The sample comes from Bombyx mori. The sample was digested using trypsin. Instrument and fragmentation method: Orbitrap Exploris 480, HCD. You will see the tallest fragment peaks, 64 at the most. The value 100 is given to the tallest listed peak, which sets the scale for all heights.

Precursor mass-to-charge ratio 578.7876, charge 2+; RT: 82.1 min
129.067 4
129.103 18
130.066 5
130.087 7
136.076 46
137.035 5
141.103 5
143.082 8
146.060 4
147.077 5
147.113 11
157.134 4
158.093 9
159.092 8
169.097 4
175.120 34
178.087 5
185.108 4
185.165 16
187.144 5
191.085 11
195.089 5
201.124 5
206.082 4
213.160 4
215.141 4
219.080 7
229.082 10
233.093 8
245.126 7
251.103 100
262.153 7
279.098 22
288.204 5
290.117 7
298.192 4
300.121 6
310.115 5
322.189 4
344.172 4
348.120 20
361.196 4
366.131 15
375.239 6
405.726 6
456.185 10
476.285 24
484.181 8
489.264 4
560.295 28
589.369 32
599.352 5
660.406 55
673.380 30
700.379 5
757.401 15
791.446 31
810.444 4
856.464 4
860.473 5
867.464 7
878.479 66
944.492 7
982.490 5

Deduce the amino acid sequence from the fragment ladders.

At charge 2+, a precursor m/z of 578.7876 gives a neutral mass of 1155.561 Da.

Beginning at water plus a proton (19.018), read the y ions from the C-terminus:
y1 175.120: +156.102 = R
y2 262.153: +87.033 = S
y3 375.239: +113.086 = L/I
y4 476.285: +101.046 = T
y5 589.369: +113.084 = L/I
y6 660.406: +71.037 = A
y7 791.446: +131.040 = M
y8 878.479: +87.033 = S
Spacing between the final y ion and MH+: 278.09 = a gap that fits D + Y, or F + M, or M + M(+15.99) (order open)

Take a proton (1.007) as the start and read the b series from the N-terminus:
b2 279.098: +278.091 = a gap that fits D + Y, or F + M, or M + M(+15.99) (order open)
b3 366.131: +87.033 = S

So far the sequence reads [278.091 Da]SMALTLSR, with masses in place of the unread parts. Any L could be I.

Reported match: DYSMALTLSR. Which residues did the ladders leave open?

278.091 Da is DY, whose residues add up to 278.090.
Whole peptide: calculated 1155.559 Da, measured 1155.561.

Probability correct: 0.99
Peak annotations:
251.103 a2
878.479 y8
660.406 y6
136.076 imm Y
175.120 y1
589.369 y5
791.446 y7
476.285 y4
279.098 b2
348.120 b3-H2O
366.131 b3
191.085 int SM-CO
158.093 y1-NH3
245.126 y2-NH3
219.080 int SM
290.117 int SMA
262.153 y2
375.239 y3
860.473 y8-H2O
201.124 int LS
187.144 int LT-CO
322.189 y6-NH3(2+)
215.141 int LT